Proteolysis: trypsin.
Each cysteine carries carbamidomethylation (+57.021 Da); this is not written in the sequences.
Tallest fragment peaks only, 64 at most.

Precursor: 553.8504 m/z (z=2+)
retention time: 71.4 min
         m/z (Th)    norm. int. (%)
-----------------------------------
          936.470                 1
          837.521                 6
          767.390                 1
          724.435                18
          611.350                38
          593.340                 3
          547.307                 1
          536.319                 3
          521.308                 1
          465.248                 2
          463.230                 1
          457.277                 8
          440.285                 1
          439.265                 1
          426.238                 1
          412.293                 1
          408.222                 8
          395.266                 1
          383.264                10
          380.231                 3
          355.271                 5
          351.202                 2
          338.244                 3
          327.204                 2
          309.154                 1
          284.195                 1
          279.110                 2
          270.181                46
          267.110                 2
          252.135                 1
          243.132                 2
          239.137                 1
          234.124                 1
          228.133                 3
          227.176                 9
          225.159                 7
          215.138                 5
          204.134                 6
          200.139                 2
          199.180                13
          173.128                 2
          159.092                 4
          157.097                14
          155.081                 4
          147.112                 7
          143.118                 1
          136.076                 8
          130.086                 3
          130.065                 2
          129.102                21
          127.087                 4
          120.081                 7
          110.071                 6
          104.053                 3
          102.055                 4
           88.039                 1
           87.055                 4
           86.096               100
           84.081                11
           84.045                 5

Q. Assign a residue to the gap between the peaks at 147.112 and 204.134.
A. The distance between the peaks is 57.022, which fits the residue mass of glycine (G), 57.021.

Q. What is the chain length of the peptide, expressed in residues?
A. It contains 12 residues.

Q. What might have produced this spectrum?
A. GVLLIGPPGVGK
Conf.: 0.99

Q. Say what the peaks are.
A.
imm. K-NH3	84.081
imm. L/I	86.096
GP-CO internal	127.087
a(2)	129.102
y(1)-NH3	130.086
y(1)	147.112
GP internal	155.081
b(2)	157.097
LL-CO internal	199.180
y(2)	204.134
LL internal	227.176
GPP internal	252.135
b(3)	270.181
LIG internal	284.195
GPPG internal	309.154
PPGV internal	351.202
a(4)	355.271
b(4)	383.264
PPGVG internal	408.222
y(5)	457.277
y(7)	611.350
y(8)	724.435
y(9)	837.521

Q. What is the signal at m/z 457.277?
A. The annotation at m/z 457.277 is y(5), which stands for the last 5 residues (PGVGK), charge 1+.